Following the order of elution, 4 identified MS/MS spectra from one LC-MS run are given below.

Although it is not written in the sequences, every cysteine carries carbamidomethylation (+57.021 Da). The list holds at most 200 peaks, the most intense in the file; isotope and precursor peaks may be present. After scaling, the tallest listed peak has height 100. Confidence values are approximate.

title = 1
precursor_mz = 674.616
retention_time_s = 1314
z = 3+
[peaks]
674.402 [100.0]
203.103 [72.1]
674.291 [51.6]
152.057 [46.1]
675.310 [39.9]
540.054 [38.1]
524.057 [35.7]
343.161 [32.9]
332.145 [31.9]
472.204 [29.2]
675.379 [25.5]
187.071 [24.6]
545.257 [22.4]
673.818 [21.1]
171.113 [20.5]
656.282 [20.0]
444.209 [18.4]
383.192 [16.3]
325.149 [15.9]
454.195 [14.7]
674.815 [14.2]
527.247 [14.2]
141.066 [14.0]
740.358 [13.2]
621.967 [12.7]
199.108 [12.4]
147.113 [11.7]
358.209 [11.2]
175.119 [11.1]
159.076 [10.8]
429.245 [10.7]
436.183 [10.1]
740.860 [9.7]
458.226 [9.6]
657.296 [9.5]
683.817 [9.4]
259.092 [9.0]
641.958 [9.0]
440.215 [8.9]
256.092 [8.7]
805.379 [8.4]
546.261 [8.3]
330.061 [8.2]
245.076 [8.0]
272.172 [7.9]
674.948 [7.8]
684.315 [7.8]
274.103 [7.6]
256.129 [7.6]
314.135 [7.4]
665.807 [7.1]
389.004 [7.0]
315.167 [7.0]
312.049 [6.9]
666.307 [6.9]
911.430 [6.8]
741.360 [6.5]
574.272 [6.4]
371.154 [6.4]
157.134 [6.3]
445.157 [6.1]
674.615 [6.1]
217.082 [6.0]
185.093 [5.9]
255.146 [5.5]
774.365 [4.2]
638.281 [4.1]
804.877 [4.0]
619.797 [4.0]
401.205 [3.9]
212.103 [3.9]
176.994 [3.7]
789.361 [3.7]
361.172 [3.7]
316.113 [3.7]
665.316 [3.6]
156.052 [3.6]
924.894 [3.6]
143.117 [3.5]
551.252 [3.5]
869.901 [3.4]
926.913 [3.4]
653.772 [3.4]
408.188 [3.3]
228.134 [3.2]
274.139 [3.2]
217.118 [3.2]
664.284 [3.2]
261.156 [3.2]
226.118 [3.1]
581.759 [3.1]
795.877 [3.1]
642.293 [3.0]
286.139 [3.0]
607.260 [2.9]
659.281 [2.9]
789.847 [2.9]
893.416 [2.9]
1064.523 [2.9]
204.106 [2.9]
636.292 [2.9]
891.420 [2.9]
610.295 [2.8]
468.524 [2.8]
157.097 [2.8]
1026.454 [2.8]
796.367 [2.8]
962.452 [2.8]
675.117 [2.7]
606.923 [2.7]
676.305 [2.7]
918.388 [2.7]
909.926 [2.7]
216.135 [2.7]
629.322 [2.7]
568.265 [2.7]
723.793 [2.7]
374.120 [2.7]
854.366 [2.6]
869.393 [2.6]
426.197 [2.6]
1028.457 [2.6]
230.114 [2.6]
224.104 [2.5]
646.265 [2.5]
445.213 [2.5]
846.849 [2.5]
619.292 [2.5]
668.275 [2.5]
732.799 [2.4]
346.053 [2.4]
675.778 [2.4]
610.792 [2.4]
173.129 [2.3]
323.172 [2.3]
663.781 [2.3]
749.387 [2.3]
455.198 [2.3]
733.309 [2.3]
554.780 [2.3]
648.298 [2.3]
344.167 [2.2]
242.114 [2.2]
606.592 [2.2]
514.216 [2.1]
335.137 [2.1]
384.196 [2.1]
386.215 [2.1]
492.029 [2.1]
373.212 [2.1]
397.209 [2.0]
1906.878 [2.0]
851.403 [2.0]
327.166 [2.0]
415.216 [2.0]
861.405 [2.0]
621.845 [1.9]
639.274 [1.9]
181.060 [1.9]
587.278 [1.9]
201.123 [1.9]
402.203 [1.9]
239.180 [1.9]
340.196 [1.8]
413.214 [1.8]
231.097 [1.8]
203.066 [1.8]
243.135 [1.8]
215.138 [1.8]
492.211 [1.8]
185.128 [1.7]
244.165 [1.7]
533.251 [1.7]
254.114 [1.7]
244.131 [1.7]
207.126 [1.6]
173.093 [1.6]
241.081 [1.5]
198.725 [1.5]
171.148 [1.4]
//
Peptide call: ADEELEES[Phospho]KHSEEAPNK (confidence 90%)
Theoretical neutral mass: 2020.8263 Da
Source protein: Kelch repeat-containing protein (GL50803_0014584, A8B313)
Species: Giardia intestinalis
Measured neutral mass: 2020.826 Da
Annotation:
147.113,y1
159.076,a2
187.071,b2
244.131,y2-NH3
261.156,y2
316.113,b3
340.196,y3-H2O
358.209,y3
429.245,y4
445.157,b4
554.780,y10-H3PO4^2+
619.292,y11-H3PO4^2+
641.958,precursor-H3PO4^3+
642.293,precursor-H3PO4^3+ isotope
659.281,y11-H2O^2+
668.275,y11^2+
674.615,precursor^3+
674.948,precursor^3+ isotope
683.817,y12-H3PO4^2+
684.315,y12-H3PO4^2+ isotope
723.793,y12-H2O^2+
732.799,y12^2+
740.358,y13-H3PO4^2+
740.860,y13-H3PO4^2+ isotope
741.360,y13-H3PO4^2+ 2nd isotope
774.365,y7
804.877,y14-H3PO4^2+
869.393,y15-H3PO4^2+
869.901,y15-H3PO4^2+ isotope
893.416,y8-H2O
911.430,y8
918.388,y15^2+
926.913,y16-H3PO4^2+

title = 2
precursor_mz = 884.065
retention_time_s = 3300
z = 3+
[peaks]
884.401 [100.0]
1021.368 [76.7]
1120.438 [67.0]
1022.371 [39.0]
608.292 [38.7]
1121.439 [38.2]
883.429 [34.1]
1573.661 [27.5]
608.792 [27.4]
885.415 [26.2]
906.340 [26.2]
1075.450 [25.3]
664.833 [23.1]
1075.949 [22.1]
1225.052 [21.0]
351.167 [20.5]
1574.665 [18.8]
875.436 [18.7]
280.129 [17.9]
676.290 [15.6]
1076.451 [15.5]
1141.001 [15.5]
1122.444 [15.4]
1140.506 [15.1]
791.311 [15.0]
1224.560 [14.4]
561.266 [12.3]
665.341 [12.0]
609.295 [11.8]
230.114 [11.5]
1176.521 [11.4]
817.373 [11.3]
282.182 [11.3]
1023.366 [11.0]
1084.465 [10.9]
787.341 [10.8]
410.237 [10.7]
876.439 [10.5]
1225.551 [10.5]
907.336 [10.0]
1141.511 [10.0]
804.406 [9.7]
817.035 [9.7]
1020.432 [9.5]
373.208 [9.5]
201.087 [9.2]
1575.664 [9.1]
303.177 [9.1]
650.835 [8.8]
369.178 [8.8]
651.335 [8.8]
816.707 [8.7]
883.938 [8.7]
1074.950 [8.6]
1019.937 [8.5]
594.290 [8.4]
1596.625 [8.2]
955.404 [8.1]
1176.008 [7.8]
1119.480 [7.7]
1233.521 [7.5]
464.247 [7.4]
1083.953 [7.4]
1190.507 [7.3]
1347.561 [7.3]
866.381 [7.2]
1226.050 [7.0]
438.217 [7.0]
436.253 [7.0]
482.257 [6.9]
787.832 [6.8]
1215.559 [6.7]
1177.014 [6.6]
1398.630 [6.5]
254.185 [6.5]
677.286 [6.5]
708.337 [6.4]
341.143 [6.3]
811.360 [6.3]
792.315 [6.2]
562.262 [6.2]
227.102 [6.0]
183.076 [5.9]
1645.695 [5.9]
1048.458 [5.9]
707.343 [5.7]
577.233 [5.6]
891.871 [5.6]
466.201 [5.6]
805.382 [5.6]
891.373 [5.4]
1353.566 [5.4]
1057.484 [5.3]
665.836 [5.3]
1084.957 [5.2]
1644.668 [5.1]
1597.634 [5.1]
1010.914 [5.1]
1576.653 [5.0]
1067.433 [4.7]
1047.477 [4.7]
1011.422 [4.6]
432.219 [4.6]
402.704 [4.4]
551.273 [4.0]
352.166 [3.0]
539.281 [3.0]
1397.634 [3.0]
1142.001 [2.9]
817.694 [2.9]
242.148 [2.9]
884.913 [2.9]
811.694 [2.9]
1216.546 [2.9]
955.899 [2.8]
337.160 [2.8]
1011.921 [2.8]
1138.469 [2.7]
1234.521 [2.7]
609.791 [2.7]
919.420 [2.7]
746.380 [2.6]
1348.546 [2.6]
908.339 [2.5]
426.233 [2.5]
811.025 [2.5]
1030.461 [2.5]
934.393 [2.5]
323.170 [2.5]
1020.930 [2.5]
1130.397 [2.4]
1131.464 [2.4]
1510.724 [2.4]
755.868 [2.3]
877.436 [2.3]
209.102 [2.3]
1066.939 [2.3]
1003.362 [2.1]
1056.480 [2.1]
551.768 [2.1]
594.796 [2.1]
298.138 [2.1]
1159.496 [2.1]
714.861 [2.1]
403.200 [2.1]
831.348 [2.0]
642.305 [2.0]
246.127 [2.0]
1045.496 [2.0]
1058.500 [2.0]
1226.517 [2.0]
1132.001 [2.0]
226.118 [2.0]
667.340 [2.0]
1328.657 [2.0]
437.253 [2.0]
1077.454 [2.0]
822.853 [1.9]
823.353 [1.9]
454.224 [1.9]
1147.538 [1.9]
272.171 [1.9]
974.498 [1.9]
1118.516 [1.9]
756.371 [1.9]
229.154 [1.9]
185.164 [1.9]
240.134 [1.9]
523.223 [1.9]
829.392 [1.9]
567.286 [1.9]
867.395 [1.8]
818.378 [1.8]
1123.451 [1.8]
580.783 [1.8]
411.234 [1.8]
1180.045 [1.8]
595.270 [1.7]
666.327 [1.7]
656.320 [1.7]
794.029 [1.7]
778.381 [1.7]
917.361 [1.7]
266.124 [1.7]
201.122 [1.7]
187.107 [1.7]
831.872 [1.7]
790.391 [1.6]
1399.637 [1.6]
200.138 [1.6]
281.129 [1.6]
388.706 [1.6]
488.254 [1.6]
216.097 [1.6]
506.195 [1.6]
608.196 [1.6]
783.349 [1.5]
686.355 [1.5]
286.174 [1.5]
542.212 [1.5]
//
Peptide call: EAPAIQEGAHAPENIVDDDDEEQR at M+2 (confidence 99%)
Theoretical neutral mass: 2647.1634 Da
Source protein: WD40 repeat protein (GL50803_0015531, A0A644F6B7)
Species: Giardia intestinalis
Measured neutral mass: 2649.173 Da (M+2 peak)
Annotation:
183.076,b2-H2O
201.087,b2
209.102,internal-AH
227.102,internal-PE
240.134,internal-APA
242.148,internal-IQ
266.124,internal-GAH
280.129,b3-H2O
281.129,b3-H2O isotope
282.182,internal-PAI
298.138,b3
303.177,y2
337.160,internal-GAHA
341.143,internal-PEN
351.167,b4-H2O
369.178,b4
410.237,internal-PAIQ
432.219,y3
464.247,b5-H2O
482.257,b5
539.281,internal-PAIQE
561.266,y4
642.305,b13-H2O^2+
676.290,y5
708.337,b14^2+
755.868,b15-H2O^2+
756.371,b15-H2O^2+ isotope
778.381,b8-H2O
787.341,y13^2+
791.311,y6
792.315,y6 isotope
822.853,y14^2+
823.353,y14^2+ isotope
891.373,y15^2+
891.871,y15^2+ isotope
906.340,y7
907.336,y7 isotope
908.339,y7 2nd isotope
955.404,y17^2+
955.899,y17^2+ isotope
1003.362,y8-H2O
1010.914,y18-H2O^2+
1011.422,y18-H2O^2+ isotope
1011.921,y18-H2O^2+ 2nd isotope
1019.937,y18^2+
1020.432,y18^2+ isotope
1020.930,y18^2+ 2nd isotope
1021.368,y8
1022.371,y8 isotope
1023.366,y8 2nd isotope
1057.484,b11-H2O
1058.500,b11-NH3
1074.950,y19-H2O^2+
1075.450,y19-NH3^2+
1075.949,y19-NH3^2+ isotope
1076.451,y19-NH3^2+ 2nd isotope
1083.953,y19^2+
1120.438,y9
1121.439,y9 isotope
1122.444,y9 2nd isotope
1123.451,y9 3rd isotope
1132.001,y20-NH3^2+
1140.506,y20^2+
1141.001,y20^2+ isotope
1141.511,y20^2+ 2nd isotope
1176.008,y21^2+
1215.559,y22-H2O^2+
1224.560,y22^2+
1225.052,y22^2+ isotope
1225.551,y22^2+ 2nd isotope
1226.050,y22^2+ 3rd isotope
1233.521,y10
1234.521,y10 isotope
1347.561,y11
1397.634,b14-H2O
1398.630,b14-NH3
1399.637,b14-NH3 isotope
1510.724,b15-H2O
1573.661,y13
1574.665,y13 isotope
1575.664,y13 2nd isotope
1576.653,y13 3rd isotope
1644.668,y14

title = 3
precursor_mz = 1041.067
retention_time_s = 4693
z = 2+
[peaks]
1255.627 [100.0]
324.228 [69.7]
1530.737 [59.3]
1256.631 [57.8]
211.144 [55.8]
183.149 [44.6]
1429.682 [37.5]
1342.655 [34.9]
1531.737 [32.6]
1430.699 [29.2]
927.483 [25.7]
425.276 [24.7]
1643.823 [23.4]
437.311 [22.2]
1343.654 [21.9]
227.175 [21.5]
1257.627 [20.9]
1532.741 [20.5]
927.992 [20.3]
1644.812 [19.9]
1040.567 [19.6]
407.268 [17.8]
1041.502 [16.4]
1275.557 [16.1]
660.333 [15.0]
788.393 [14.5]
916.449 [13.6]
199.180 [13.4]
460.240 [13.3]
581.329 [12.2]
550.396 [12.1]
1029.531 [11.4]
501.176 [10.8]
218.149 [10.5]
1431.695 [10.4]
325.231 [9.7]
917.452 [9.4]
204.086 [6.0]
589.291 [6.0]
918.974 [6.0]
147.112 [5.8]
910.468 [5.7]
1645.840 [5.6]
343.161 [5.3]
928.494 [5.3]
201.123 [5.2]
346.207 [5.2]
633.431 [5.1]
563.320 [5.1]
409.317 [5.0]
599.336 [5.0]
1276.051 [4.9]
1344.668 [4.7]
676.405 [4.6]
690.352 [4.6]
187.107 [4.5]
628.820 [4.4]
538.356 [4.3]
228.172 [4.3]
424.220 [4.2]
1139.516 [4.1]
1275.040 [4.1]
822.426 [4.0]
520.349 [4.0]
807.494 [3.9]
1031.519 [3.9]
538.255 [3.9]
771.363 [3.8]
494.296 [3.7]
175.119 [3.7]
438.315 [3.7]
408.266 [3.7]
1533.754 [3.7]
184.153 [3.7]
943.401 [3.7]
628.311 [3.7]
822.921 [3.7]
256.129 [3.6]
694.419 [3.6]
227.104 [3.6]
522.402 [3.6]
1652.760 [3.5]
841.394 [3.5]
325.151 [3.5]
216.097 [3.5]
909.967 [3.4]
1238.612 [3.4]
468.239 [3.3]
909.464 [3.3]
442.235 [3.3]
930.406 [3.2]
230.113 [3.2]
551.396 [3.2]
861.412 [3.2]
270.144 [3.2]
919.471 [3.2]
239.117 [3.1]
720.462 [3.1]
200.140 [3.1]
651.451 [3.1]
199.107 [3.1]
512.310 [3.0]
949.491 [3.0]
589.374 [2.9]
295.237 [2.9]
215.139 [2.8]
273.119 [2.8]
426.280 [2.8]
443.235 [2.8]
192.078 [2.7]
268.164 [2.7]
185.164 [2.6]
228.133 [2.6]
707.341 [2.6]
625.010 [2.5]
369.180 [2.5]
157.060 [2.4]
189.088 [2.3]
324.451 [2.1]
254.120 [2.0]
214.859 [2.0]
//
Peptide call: ILPILTSSPELQQANEQAK at M+1 (confidence 99%)
Theoretical neutral mass: 2079.1212 Da
Source protein: Zinc-RING and/or ribbon domain-containing protein (GL50803_0017119, A8B5Z8)
Species: Giardia intestinalis
Measured neutral mass: 2080.119 Da (M+1 peak)
Annotation:
147.112,y1
183.149,internal-LP-CO
184.153,internal-LP-CO isotope
189.088,internal-TS
199.107,internal-PE-CO
199.180,a2
200.140,y2-H2O
201.123,y2-NH3
211.144,internal-LP
215.139,internal-LT
218.149,y2
227.104,internal-PE
227.175,b2
324.228,b3
325.231,b3 isotope
346.207,y3
409.317,a4
425.276,internal-PILT
426.280,internal-PILT isotope
437.311,b4
438.315,b4 isotope
512.310,internal-PILTS
522.402,a5
550.396,b5
551.396,b5 isotope
589.291,y5
599.336,internal-PILTSS
628.311,y11^2+
633.431,b6-H2O
660.333,y6
720.462,b7-H2O
771.363,y7-NH3
788.393,y7
807.494,b8-H2O
916.449,y8
917.452,y8 isotope
918.974,y17-NH3^2+
919.471,y17-NH3^2+ isotope
927.483,y17^2+
927.992,y17^2+ isotope
928.494,y17^2+ 2nd isotope
1029.531,y9
1040.567,precursor^2+
1238.612,y11-NH3
1255.627,y11
1256.631,y11 isotope
1257.627,y11 2nd isotope
1342.655,y12
1343.654,y12 isotope
1344.668,y12 2nd isotope
1429.682,y13
1530.737,y14
1531.737,y14 isotope
1532.741,y14 2nd isotope
1533.754,y14 3rd isotope
1643.823,y15

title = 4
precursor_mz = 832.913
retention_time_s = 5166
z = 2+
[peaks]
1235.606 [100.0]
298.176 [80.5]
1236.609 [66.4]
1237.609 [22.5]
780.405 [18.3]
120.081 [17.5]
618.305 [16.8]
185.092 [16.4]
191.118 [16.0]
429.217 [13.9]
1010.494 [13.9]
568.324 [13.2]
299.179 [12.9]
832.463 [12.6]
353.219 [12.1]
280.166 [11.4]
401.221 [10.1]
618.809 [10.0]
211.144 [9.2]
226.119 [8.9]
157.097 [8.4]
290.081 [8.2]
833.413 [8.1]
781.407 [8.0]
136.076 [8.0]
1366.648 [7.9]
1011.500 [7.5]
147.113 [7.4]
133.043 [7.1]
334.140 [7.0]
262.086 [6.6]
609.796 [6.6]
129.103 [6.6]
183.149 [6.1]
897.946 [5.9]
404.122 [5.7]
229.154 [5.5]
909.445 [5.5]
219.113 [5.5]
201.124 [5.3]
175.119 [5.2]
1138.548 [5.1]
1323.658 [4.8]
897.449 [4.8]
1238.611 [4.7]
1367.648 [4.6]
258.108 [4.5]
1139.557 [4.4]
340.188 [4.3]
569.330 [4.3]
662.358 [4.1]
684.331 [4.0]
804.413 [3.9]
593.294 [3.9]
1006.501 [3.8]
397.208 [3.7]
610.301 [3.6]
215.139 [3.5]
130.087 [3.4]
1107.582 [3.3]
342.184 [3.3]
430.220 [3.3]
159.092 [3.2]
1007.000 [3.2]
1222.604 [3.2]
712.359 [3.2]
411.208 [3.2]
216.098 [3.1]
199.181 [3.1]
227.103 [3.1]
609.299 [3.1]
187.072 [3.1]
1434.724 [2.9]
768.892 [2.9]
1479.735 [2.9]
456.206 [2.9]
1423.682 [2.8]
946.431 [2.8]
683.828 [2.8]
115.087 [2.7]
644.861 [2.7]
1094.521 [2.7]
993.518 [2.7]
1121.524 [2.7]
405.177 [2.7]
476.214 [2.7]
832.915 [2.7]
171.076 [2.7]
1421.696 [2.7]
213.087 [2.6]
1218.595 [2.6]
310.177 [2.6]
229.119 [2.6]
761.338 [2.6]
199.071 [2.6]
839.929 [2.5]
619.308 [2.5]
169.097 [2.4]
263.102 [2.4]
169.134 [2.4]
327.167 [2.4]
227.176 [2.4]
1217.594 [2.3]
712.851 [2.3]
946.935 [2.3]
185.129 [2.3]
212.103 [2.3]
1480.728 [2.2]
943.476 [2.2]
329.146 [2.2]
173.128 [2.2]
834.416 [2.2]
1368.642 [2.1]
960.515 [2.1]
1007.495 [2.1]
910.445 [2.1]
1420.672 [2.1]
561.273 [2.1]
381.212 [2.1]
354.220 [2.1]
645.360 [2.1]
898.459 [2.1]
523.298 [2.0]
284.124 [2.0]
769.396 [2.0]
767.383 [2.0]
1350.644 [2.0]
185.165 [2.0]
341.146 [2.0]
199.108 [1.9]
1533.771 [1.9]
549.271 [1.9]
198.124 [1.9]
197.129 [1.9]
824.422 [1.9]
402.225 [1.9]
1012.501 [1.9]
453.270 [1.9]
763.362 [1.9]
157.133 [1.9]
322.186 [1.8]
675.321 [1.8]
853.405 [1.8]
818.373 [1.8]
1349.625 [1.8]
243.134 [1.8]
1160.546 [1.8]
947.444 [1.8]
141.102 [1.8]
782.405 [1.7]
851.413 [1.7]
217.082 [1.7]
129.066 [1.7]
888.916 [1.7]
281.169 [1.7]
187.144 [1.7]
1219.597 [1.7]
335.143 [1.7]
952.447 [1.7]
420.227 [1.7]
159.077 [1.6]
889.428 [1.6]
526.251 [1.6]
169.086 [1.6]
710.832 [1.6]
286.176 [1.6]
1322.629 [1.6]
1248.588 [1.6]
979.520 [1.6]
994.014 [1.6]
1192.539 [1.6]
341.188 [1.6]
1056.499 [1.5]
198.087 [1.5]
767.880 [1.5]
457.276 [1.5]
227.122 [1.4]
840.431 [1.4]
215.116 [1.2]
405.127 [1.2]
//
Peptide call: SPLMPQTEPDFVFR at M+1 (confidence 99%)
Theoretical neutral mass: 1662.8076 Da
Source protein: Ankyrin repeat protein 1 (GL50803_0017096, A8BPH5)
Species: Giardia intestinalis
Measured neutral mass: 1663.811 Da (M+1 peak)
Annotation:
120.081,Imm-F
157.097,a2
175.119,y1
183.149,internal-PL-CO
185.092,b2
198.124,internal-PQ-CO
199.108,internal-EP-CO
211.144,internal-PL
213.087,internal-PD
226.119,internal-PQ
227.103,internal-EP
227.122,internal-PQ isotope
263.102,internal-DF
280.166,b3-H2O
281.169,b3-H2O isotope
298.176,b3
299.179,b3 isotope
322.186,y2
327.167,internal-PQT
342.184,internal-PLM
401.221,a4
402.225,a4 isotope
411.208,b4-H2O
429.217,b4
430.220,b4 isotope
456.206,internal-PQTE
568.324,y4
569.330,y4 isotope
609.299,y10-H2O^2+
609.796,y10-NH3^2+
610.301,y10-NH3^2+ isotope
618.305,y10^2+
618.809,y10^2+ isotope
619.308,y10^2+ 2nd isotope
683.828,y11^2+
684.331,y11^2+ isotope
780.405,y6
781.407,y6 isotope
782.405,y6 2nd isotope
909.445,y7
910.445,y7 isotope
1010.494,y8
1011.500,y8 isotope
1012.501,y8 2nd isotope
1121.524,y9-NH3
1138.548,y9
1139.557,y9 isotope
1217.594,y10-H2O
1218.595,y10-H2O isotope
1219.597,y10-H2O 2nd isotope
1235.606,y10
1236.609,y10 isotope
1237.609,y10 2nd isotope
1238.611,y10 3rd isotope
1349.625,y11-NH3
1366.648,y11
1367.648,y11 isotope
1368.642,y11 2nd isotope
1479.735,y12
1480.728,y12 isotope

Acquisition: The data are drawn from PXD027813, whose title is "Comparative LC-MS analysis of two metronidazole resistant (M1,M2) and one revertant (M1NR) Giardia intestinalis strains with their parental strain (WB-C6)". The sample was taken from Giardia lamblia ATCC 50803. Recorded for this sample: material: trophozoite cells; medium: TYI-S-33; strain: WB-C6; genotype: parental, metronidazole sensitive. The peptides come from proteins digested with trypsin. Fragmentation by HCD; spectra measured on Q Exactive Plus.